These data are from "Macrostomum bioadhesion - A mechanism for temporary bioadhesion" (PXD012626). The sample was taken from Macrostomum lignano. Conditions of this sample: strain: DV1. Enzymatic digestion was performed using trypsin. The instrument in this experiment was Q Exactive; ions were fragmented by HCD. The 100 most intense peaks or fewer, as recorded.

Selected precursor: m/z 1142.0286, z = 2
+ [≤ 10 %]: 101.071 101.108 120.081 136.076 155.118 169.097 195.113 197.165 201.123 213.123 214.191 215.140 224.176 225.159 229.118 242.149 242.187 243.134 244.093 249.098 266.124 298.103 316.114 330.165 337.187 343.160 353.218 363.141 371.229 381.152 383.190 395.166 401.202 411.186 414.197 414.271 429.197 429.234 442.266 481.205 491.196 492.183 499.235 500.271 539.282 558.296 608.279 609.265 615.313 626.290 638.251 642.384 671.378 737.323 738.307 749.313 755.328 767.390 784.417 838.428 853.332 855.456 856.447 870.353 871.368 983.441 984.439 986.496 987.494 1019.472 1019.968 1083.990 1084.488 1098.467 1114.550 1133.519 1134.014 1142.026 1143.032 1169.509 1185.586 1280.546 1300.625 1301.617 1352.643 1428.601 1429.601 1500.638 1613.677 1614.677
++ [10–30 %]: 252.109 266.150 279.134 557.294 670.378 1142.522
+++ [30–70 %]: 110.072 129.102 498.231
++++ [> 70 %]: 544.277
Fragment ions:
H immonium 110.07
y4 498.23
b5 557.29
parent++ isotope 1142.52
b6 670.38
internal-HN 252.11
internal-LEAD 429.20
b5-H2O 539.28
b3 371.23
b4 442.27
b3-H2O 353.22
parent++ 1142.03
b8 855.46
parent++ 2nd isotope 1143.03
internal-NE 244.09
b9 986.50
internal-LE 243.13
internal-EAD 316.11
y6 755.33
y8 983.44
y11-NH3 1280.55
b2 242.19
a6 642.38
y4 isotope 499.24
y4-NH3 481.21
b12 1300.63
internal-HNE 381.15
y6-H2O 737.32
parent-NH3++ 1133.52
y10 1169.51
y5-H2O 608.28
y5 626.29
internal-HNE-H2O 363.14
internal-LE-CO 215.14
y9 1098.47
y5-NH3 609.27
y14 isotope 1614.68
b7 784.42
b5 isotope 558.30
y12 1428.60
y7 870.35
a1 101.11
parent-NH3++ isotope 1134.01
Q immonium 101.07
y6-NH3 738.31
b6 isotope 671.38
b11 1185.59
internal-EAD-H2O 298.10
internal-EQH 395.17
b7-NH3 767.39
y2-H2O 229.12
a4 414.27
y12 isotope 1429.60
b10 1114.55
internal-QH 266.12
y14 1613.68
a2 214.19
y3-H2O 343.16
b2-H2O 224.18
y8 isotope 984.44
b9 isotope 987.49
b2-NH3 225.16
internal-ADIN 414.20
b8-NH3 838.43
y7-NH3 853.33
Proposed peptide: KLEADINAMQADLDEQHNEV
Certainty: very strong, 99%
Calculated mass: 2282.0485 Da | Precursor error: -2.6 ppm | Measured neutral mass: 2282.043 Da